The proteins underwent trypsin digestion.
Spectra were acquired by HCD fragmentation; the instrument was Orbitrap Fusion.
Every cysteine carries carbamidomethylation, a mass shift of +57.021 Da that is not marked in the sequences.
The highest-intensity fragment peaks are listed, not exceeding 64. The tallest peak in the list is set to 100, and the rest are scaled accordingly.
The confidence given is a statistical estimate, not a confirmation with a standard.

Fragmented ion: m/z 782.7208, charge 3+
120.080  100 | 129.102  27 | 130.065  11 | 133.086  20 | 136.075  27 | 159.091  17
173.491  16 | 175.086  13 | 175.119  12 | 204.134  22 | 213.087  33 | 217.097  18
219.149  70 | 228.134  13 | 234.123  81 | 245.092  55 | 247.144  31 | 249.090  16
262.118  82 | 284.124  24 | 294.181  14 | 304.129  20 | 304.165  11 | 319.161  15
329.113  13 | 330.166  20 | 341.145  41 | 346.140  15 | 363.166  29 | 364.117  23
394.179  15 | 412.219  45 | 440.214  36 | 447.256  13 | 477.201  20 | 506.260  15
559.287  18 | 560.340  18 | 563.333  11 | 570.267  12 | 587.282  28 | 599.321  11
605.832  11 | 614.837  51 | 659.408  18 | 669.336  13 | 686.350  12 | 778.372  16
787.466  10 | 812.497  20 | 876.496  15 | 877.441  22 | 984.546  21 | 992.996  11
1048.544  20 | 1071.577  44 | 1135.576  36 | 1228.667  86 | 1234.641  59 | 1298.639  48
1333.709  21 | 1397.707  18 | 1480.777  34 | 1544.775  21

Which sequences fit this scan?
NFTPDAGVFVYSGDEAIM[+15.9949]KLR (prob. 99%)

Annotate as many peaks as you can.
immonium F at 120.08, b2+ at 262.12, a2+ at 234.12, y11-CH4SO+ at 1234.64, b2-NH3+ at 245.09, y11+ at 1298.64, y10-CH4SO+ at 1071.58, internal PDAG at 341.15, internal PDAGV at 440.21, y10+ at 1135.58, y13-CH4SO+ at 1480.78, b3+ at 363.17, internal PDAGVF at 587.28, immonium Y at 136.08, internal PDA at 284.12, y13+ at 1544.78, y12-CH4SO+ at 1333.71, y9-CH4SO+ at 984.55, y7-CH4SO+ at 812.50, y9+ at 1048.54, y10-H2O++ at 559.29, y12+ at 1397.71, y7+ at 876.50, b3-NH3+ at 346.14, internal AGV at 228.13, y1+ at 175.12, internal GVF at 304.17, y4+ at 563.33

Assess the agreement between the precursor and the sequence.
theoretical_mz=782.7193; error=+1.9 ppm.

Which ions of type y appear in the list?
y1, y4, y7, y9, y10, y11, y12 and y13.

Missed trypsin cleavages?
1 skipped, after K19.